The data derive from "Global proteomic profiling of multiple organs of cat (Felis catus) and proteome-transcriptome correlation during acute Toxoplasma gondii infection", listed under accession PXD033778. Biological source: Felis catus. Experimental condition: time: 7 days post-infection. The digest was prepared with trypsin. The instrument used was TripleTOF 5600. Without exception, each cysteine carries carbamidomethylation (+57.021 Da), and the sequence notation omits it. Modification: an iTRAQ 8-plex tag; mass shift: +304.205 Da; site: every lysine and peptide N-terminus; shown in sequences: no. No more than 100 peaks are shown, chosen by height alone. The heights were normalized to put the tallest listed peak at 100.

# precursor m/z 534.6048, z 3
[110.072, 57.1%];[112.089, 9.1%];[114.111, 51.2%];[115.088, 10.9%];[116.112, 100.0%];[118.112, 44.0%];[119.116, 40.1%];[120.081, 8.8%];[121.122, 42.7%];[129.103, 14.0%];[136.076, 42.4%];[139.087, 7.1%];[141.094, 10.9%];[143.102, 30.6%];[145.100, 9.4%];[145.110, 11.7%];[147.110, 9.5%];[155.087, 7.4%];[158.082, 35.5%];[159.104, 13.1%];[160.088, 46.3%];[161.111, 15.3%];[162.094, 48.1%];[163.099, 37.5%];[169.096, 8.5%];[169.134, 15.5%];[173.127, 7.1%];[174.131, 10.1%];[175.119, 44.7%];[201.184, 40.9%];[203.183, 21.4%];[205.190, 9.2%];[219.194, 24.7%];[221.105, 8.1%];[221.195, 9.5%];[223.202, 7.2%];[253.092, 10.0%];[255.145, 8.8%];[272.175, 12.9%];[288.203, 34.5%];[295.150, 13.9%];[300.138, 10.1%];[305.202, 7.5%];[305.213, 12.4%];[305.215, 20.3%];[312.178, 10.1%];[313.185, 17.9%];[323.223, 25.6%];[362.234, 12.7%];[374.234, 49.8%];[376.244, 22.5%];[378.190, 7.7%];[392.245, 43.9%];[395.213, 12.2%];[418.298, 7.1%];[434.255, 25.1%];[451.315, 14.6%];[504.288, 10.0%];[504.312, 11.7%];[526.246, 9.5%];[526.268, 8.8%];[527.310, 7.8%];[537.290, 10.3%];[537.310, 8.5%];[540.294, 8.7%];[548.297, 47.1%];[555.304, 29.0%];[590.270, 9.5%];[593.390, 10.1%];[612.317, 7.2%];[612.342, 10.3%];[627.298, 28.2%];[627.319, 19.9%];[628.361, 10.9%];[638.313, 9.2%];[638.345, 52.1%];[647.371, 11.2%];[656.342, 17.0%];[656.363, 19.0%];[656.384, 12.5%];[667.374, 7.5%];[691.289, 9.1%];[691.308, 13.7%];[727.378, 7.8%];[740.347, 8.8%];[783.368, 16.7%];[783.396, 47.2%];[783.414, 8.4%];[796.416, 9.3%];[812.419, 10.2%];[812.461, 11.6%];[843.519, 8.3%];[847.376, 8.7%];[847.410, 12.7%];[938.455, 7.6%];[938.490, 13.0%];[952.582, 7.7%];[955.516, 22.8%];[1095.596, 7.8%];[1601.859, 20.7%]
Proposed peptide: SYTVGVTMM(ox)HR
Certainty: 0.55
Other candidates: SYTVGVTM(ox)MHR (confidence 0.40)
The site of the modification is ambiguous.
Organism: Felis catus
Annotation for the first candidate:
y1 175.119
y2 312.178
y5 691.308
y7 847.376
b1 392.245
b2 555.304
b3 656.363
b5 812.461
y2-NH3 295.150
y3-CH4SO 395.213
y7-CH4SO 783.396
b2-H2O 537.290
b3-H2O 638.345
a2 527.310
a3 628.361
immonium H 110.072
immonium Y 136.076
cleaved tag 305.213
reporter 114.111
reporter 116.112
reporter 118.112
reporter 119.116
reporter 121.122